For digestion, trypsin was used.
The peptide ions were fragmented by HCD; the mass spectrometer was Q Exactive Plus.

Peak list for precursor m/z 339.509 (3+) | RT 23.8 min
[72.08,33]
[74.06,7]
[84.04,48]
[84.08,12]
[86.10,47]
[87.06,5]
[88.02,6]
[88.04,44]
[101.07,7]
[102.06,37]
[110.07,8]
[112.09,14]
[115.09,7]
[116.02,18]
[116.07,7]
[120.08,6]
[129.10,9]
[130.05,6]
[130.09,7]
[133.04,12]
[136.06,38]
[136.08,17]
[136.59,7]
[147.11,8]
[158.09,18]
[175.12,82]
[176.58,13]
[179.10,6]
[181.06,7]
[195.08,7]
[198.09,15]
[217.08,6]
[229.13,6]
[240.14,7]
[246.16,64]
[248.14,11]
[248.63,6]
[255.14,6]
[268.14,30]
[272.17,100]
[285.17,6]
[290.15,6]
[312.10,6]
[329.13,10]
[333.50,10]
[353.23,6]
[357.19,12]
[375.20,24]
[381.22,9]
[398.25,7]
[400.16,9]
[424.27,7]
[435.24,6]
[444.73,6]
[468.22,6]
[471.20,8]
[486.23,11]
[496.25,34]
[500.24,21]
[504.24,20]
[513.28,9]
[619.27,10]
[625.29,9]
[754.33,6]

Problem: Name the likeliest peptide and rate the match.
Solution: QRLDEEAR
Certainty: 0.99

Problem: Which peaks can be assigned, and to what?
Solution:
- imm. E-H2O, 84.04
- imm. L/I, 86.10
- imm. D, 88.04
- a1, 101.07
- imm. E, 102.06
- imm. R-NH3, 112.09
- y1-NH3, 158.09
- y1, 175.12
- y3-H2O++, 179.10
- y2-NH3, 229.13
- y2, 246.16
- b4-H2O++, 248.14
- b4-NH3++, 248.63
- b2-NH3, 268.14
- b2, 285.17
- parent-H2O+++, 333.50
- y3-H2O, 357.19
- y3, 375.20
- b3-NH3, 381.22
- b3, 398.25
- y7++, 444.73
- y4-H2O, 486.23
- b4-NH3, 496.25
- y4, 504.24
- b4, 513.28
- y5, 619.27
- b5-NH3, 625.29

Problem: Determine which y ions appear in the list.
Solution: y1, y2, y3, y4, y5 and y7.

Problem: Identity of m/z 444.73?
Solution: The annotation at m/z 444.73 is y7++, which stands for the last 7 residues (RLDEEAR), charge 2+.

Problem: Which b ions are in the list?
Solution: b2, b3 and b4.